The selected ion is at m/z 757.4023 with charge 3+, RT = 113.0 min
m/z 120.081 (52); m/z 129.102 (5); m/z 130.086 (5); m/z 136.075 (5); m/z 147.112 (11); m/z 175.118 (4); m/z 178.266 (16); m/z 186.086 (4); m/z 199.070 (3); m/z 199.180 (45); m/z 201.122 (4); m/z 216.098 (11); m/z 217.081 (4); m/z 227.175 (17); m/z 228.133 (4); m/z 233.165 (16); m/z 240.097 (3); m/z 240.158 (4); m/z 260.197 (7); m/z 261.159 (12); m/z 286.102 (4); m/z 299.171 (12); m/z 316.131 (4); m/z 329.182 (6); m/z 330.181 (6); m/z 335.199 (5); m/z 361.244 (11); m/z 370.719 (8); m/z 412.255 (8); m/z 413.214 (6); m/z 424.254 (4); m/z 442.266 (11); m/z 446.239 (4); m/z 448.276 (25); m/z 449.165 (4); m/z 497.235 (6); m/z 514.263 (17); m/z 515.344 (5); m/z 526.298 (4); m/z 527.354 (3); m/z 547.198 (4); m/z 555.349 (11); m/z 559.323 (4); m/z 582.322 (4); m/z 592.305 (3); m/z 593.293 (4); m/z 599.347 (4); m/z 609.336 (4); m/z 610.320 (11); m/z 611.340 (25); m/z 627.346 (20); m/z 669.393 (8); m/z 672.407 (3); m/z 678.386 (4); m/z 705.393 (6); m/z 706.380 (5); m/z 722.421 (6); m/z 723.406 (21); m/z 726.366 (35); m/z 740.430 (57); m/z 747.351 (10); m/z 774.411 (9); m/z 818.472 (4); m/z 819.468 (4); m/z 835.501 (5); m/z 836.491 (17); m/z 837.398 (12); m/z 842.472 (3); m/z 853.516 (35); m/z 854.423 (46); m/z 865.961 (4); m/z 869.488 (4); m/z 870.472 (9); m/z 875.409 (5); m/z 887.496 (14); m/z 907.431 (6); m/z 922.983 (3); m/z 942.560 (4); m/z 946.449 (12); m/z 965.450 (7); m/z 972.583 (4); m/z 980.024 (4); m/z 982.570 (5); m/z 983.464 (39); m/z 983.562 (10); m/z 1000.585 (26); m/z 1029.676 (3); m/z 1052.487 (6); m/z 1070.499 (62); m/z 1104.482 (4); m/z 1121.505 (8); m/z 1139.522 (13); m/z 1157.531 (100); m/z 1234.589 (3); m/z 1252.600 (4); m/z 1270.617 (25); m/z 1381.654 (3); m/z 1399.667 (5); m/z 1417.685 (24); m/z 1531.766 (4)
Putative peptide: IITNINAIFLSSEQDYSTLK
Estimated confidence: 99%
Modified residues: none; Monoisotopic mass: 2269.1842 Da; Error: +0.4 ppm; Backbone bonds with an ion: 17 of 19; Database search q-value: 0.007; From protein: Condensin complex subunit 3 (YCG1, Q06680); Residues the ladder does not order: T3-N4
Peaks accounted for:
120.081  imm(F)
129.102  y1-H2O
130.086  y1-NH3
136.075  imm(Y)
147.112  y1
186.086  int. NA
199.070  int. SE-H2O
199.180  a2
201.122  int. LS
216.098  int. TN
217.081  int. SE
227.175  b2
228.133  int. NI
233.165  int. IF-CO
260.197  y2
261.159  int. IF
299.171  int. INA
329.182  int. ITN
361.244  y3
412.255  int. INAI
413.214  int. NINA
424.254  b4-H2O
442.266  b4
446.239  int. NAIF
448.276  y4
527.354  a5
555.349  b5
611.340  y5
669.393  b6
722.421  b7-H2O
723.406  b7-NH3
726.366  y6
740.430  b7
835.501  b8-H2O
836.491  b8-NH3
837.398  y7-NH3
853.516  b8
854.423  y7
965.450  y8-H2O
972.583  a9
982.570  b9-H2O
983.464  y8
983.562  b9-NH3
1000.585  b9
1052.487  y9-H2O
1070.499  y9
1139.522  y10-H2O
1157.531  y10
1252.600  y11-H2O
1270.617  y11
1399.667  y12-H2O
1417.685  y12

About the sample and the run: Species: Saccharomyces cerevisiae. Purified proteins crosslinked with BS3 (or EDC/NHS), resolved by SDS-PAGE, bands reduced, alkylated, digested with GluC plus trypsin or trypsin only; EASY-Spray 50 cm C18 nanoLC, Orbitrap Fusion Lumos, high/high MS and MS2 in Orbitrap. Conditions of this sample: material: recombinant Sgo1 (350-590) with Ycg1 (6-932, delta 499-555)-Brn1 (384-529); treatment: BS3 crosslinking; extract: gel band, trypsin digest. Digestion: trypsin. Measurements were performed with Orbitrap Fusion Lumos as the instrument.